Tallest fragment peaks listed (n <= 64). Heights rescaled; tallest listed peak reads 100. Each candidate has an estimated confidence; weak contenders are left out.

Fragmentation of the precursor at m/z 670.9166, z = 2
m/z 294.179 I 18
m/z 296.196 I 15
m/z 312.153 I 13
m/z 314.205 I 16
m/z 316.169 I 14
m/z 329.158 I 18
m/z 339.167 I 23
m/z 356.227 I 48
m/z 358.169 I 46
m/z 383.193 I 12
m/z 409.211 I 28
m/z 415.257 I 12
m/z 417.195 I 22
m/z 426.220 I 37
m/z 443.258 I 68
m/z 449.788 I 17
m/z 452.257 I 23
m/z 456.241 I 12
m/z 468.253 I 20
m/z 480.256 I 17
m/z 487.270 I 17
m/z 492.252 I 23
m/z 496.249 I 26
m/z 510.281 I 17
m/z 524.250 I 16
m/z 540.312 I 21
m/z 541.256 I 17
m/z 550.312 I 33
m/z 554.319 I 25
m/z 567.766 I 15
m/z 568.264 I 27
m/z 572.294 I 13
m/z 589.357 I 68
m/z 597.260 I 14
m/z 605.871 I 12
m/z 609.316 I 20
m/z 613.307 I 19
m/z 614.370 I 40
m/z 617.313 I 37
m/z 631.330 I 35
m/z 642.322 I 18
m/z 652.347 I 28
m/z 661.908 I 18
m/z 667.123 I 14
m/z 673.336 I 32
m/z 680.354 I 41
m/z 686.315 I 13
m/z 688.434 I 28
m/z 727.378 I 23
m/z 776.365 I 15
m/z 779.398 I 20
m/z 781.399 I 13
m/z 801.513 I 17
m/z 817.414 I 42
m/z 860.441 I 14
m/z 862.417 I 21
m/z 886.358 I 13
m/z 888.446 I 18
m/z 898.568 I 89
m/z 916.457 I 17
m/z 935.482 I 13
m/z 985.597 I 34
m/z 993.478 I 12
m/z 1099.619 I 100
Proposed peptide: LKNSPLVSRLTL
Confidence: near certain
Modifications: none
Molecular formula: C60H109N17O17
Intensity explained: 27%
Backbone bonds with an ion: 6 of 11
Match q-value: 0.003
Species: Camelus dromedarius
Measured neutral mass: 1339.819 Da
Labelled peaks: 589.357: y5, 688.434: y6 +V, 801.513: y7 +L, 898.568: y8 +P, 449.788: y8++, 985.597: y9 +S, 614.370: y11++ +KN, 356.227: b3 +LKN, 443.258: b4 +S, 540.312: b5 +P, 661.908: parent-H2O++

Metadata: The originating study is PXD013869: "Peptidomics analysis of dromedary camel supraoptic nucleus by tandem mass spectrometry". Biological source: Camelus dromedarius. Supraoptic nucleus extracted in aqueous 2,5-dihydroxybenzoic acid; extracts pooled by season, fractionated on C18 HPLC (HFBA) every 2 min; selected fractions analysed by nano-LC (PepMap C18, formic acid/acetonitrile) MS/MS on Bruker Impact HD with CaptiveSpray. Conditions of this sample: run type: fraction series; material: supraoptic nucleus; setting: winter; extract: aqueous 2,5-dihydroxybenzoic acid extract, C18 HPLC fraction. No enzymatic digestion preceded the measurement of these peptides. Instrument of acquisition: impact HD.